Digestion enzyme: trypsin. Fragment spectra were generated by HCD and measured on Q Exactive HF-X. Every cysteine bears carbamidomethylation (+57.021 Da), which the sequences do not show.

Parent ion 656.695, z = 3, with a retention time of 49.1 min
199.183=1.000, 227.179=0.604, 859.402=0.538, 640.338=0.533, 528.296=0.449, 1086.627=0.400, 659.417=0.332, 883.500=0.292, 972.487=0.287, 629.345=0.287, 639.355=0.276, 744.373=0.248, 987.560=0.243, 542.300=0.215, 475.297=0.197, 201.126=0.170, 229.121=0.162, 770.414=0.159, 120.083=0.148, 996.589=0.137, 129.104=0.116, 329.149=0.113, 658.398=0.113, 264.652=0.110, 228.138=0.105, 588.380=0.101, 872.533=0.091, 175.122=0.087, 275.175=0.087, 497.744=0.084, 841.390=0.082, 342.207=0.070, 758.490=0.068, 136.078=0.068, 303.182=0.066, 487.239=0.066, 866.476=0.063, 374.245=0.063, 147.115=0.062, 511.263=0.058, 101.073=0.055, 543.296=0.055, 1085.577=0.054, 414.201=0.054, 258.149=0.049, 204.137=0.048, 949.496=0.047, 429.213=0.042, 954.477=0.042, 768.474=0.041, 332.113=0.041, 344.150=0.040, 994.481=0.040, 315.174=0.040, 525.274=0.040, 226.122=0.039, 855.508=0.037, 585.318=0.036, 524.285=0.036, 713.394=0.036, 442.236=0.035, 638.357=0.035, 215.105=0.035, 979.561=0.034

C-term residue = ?
Arginine, symbol R.

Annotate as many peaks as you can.
859.402 [y8], 528.296 [y5], 883.500 [b8], 972.487 [y9], 629.345 [y6], 744.373 [y7], 201.126 [a2], 229.121 [b2], 770.414 [b7], 996.589 [b9], 264.652 [y5++], 175.122 [y1], 841.390 [y8-H2O], 342.207 [b3], 303.182 [y3], 866.476 [b8-NH3], 101.073 [imm Q], 1085.577 [y10], 414.201 [internal-NEGI], 429.213 [internal-KNEG], 954.477 [y9-H2O], 332.113 [internal-DDT], 344.150 [internal-IDD], 315.174 [y6++], 855.508 [a8], 713.394 [b6], 979.561 [b9-NH3]

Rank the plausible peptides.
DLLKNEGIIIDDTPQGAR, almost certain, 99%
Further peaks fit a co-eluting peptide: LIVDNVAITVQK, charge 2, m/z 656.91; its peaks: 147.115 [y1], 227.179 [b2], 275.175 [y2], 374.245 [y3], 475.297 [y4], 588.380 [y5], 659.417 [y6], 758.490 [y7], 872.533 [y8], 987.560 [y9], 1086.627 [y10]